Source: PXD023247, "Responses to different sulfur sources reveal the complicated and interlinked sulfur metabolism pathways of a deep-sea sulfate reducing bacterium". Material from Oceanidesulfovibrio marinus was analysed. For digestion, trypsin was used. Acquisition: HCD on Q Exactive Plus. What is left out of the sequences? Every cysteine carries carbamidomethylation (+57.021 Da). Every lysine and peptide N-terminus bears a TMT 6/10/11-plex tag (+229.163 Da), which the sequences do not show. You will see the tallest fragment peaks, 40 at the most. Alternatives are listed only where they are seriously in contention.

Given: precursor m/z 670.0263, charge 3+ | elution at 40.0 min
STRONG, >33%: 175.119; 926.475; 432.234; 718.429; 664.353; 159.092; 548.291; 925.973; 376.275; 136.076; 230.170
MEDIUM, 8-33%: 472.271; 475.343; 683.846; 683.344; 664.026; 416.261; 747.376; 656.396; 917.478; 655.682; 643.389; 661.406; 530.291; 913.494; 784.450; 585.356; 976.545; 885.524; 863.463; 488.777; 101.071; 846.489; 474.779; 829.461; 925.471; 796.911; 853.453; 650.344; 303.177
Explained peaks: nothing assigned
Sequence: no confident match